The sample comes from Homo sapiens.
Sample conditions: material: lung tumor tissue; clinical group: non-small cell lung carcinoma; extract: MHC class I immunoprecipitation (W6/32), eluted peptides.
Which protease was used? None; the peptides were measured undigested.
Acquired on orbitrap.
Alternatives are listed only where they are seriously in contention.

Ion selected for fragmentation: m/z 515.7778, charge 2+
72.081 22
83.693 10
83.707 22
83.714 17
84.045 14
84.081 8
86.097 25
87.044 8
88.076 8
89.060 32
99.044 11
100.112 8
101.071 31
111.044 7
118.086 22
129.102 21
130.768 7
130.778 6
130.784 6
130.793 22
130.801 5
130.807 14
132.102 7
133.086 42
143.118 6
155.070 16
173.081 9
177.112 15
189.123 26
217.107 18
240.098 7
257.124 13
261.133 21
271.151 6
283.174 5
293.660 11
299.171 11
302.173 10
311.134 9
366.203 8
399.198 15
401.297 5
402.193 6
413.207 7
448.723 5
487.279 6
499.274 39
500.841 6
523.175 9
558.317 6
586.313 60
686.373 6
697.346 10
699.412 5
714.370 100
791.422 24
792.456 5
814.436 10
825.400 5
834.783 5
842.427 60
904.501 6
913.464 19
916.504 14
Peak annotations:
72.081  imm. V
84.045  imm. Q-NH3
86.097  imm. L/I
101.071  imm. Q
118.086  y1
189.123  y2
271.151  b2
293.660  b5++
299.171  y3-H2O
399.198  internal-AQQA
402.193  b3
413.207  b7-NH3++
448.723  b8-NH3++
558.317  a5
586.313  b5
686.373  a6
697.346  b6-NH3
714.370  b6
814.436  a7
825.400  b7-NH3
842.427  b7
913.464  b8
916.504  y8
Proposed peptides:
1. NRMLAQQAV (0.99)
Theoretical neutral mass: 1029.5389 Da
Intensity explained: 49%
Backbone bonds with an ion: 7 of 8
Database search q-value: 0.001
From protein: Dolichyl-diphosphooligosaccharide--protein glycosyltransferase subunit 2 (RPN2, P04844)
Protein's organism: Homo sapiens
Precursor neutral mass: 1029.541 Da